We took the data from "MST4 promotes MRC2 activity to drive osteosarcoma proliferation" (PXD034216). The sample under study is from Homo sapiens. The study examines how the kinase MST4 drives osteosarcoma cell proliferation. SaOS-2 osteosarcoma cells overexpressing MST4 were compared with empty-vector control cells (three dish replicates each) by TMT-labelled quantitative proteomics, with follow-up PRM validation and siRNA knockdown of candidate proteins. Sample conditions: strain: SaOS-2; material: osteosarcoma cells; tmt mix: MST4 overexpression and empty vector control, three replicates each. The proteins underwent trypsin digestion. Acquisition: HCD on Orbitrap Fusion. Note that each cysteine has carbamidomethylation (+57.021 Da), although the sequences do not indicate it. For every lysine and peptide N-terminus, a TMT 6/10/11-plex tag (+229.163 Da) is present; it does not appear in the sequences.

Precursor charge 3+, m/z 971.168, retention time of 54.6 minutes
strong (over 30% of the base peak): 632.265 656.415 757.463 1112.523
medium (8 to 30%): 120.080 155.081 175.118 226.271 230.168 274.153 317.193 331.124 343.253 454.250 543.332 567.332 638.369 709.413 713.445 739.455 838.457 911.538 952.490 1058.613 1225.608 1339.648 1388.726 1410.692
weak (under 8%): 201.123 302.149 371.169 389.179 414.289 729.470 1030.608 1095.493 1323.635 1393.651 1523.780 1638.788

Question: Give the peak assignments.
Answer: 757.46 = b5 | 656.42 = b4 | 1112.52 = y10 | 543.33 = b3 | 120.08 = F immonium | 1339.65 = y12 | 1410.69 = y13 | 911.54 = b7 | 1388.73 = b12 | 454.25 = y4 | 739.46 = b5-H2O | 952.49 = y9 | 1225.61 = y11 | 709.41 = y7 | 1058.61 = b8 | 175.12 = y1 | 230.17 = tag ion | 155.08 = internal PG | 331.12 = internal SGAD | 638.37 = y6 | 838.46 = y8 | 567.33 = y5 | 317.19 = y3 | 343.25 = b1 | 729.47 = a5 | 414.29 = b2 | 302.15 = internal PGF | 389.18 = internal PGFS | 1095.49 = y10-NH3 | 1638.79 = y15 | 1030.61 = a8 | 1393.65 = y13-NH3 | 1523.78 = y14

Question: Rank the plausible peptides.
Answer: LAELTPGFSGADIANICNEAALHAAR
Posterior probability: 99%

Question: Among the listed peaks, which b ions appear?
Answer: b1, b2, b3, b4, b5, b7, b8 and b12.

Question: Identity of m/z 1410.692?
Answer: m/z: 1410.692 | Ion: y13 | Description: the last 13 residues (ANICNEAALHAAR), charge 1+